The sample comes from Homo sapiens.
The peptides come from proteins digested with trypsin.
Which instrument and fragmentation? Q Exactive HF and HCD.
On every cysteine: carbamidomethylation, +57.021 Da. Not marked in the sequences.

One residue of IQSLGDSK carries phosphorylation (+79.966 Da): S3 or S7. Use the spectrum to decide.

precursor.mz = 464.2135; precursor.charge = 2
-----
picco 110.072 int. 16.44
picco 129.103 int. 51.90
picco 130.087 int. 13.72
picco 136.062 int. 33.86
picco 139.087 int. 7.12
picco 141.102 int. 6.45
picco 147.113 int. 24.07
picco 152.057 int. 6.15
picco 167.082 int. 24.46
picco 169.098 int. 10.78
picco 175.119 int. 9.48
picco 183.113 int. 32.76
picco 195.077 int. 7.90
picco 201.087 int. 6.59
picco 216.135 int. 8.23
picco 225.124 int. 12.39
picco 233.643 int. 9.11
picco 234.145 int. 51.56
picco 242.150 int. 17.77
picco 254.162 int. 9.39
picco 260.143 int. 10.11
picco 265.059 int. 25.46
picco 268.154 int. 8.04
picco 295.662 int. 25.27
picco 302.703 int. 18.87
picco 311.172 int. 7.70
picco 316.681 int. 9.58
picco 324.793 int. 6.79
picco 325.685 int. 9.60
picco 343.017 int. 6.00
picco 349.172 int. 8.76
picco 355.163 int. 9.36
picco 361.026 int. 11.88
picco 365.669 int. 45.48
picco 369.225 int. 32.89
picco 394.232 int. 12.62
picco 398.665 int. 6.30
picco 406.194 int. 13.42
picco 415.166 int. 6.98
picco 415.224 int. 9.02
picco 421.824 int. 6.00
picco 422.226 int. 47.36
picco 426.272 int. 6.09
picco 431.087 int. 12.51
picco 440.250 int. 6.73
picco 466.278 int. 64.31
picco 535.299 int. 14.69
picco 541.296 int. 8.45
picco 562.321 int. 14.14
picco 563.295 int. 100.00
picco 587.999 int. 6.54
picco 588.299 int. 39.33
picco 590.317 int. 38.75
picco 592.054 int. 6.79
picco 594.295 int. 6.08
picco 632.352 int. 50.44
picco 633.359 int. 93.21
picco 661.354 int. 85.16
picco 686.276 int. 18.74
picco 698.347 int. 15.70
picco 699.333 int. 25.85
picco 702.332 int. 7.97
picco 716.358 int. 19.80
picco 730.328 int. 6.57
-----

Fits S3, not S7: y(2) at 234.145, y(5)^2 at 260.143 and y(4) at 406.194. The site of modification is S3; the peptide is IQS(+79.97)LGDSK.

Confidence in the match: high, 99%
Fragment assignments: 129.103 = y(1)-18; 130.087 = y(1)-17; 147.113 = y(1); 216.135 = y(2)-18; 225.124 = b(2)-17; 234.145 = y(2); 242.150 = b(2); 260.143 = y(5)^2; 311.172 = b(3)-98; 349.172 = y(3); 398.665 = y(7)-18^2; 406.194 = y(4); 415.224 = p-98^2; 588.299 = y(6)-98; 686.276 = y(6); 716.358 = y(7)-98